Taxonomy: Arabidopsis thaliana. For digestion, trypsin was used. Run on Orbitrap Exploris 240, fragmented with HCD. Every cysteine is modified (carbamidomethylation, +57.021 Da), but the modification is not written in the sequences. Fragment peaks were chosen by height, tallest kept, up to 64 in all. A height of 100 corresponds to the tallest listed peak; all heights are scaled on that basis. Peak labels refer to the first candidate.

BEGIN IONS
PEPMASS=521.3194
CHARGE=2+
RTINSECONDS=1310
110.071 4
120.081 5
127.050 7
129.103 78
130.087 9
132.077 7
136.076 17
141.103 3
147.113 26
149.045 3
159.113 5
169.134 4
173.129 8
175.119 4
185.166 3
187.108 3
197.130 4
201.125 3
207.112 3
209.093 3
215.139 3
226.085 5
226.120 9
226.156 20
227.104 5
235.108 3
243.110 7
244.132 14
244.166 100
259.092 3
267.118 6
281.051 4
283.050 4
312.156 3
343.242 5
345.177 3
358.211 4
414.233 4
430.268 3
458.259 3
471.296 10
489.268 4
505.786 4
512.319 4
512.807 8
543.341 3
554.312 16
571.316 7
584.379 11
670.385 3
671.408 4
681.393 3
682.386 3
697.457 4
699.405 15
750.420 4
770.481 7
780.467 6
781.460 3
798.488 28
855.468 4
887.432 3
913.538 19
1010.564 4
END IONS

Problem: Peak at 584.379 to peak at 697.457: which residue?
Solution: A difference of 113.078 is observed; it matches leucine or isoleucine (L/I), residue mass 113.084.

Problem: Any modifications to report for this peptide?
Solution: Modifications to report: none.

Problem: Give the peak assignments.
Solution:
129.10,y1-H2O
130.09,y1-NH3
147.11,y1
169.13,VP-CO internal
197.13,VP internal
215.14,TI internal
226.12,b2-H2O
226.16,y2-H2O
227.10,b2-NH3
244.13,b2
244.17,y2
345.18,b3
430.27,a4
458.26,b4
471.30,y5
512.32,parent-H2O^2
512.81,parent-NH3^2
584.38,y6
671.41,a7
681.39,b7-H2O
697.46,y7
699.41,b7
780.47,b8-H2O
913.54,y9

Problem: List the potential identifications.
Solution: {"KDTIIGAVPK": 0.99}